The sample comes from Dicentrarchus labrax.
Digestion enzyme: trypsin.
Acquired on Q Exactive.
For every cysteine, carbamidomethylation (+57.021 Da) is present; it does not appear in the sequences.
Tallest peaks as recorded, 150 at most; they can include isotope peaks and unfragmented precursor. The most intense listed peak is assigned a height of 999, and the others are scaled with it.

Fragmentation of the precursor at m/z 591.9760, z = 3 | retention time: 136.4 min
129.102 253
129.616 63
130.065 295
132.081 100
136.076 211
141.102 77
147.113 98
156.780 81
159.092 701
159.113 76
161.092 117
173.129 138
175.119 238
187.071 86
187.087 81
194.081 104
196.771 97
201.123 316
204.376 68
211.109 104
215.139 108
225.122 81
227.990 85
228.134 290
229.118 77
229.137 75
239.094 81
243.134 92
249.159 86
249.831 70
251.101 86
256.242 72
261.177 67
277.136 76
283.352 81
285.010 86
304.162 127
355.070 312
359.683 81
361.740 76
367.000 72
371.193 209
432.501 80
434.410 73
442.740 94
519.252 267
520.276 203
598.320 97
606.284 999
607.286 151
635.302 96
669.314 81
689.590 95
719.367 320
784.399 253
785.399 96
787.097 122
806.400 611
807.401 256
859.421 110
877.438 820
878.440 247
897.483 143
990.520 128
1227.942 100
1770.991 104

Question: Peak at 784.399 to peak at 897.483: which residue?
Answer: The separation is 113.084, consistent with leucine or isoleucine (L/I) at residue mass 113.084.

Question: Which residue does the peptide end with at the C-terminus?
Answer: Arginine, i.e. R.

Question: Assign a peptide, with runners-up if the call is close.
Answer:
- VQLEQWLASLSSQER (confident)

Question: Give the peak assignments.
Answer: [(159.092, "immonium W"), (173.129, "int SL-28"), (175.119, "y1"), (201.123, "int SL"), (211.109, "b2-17"), (215.139, "int LE-28"), (225.122, "int LE-18"), (228.134, "b2"), (229.137, "b2 13C"), (243.134, "int LE"), (304.162, "y2"), (371.193, "int QLE"), (519.252, "y4"), (598.320, "b5"), (606.284, "y5"), (607.286, "y5 13C"), (719.367, "y6"), (784.399, "b6"), (785.399, "b6 13C"), (806.400, "y7"), (807.401, "y7 13C"), (859.421, "y8-18"), (877.438, "y8"), (878.440, "y8 13C"), (897.483, "b7"), (990.520, "y9")]

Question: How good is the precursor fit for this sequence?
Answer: The m/z calculates to 591.9758, so the error is +0.3 ppm.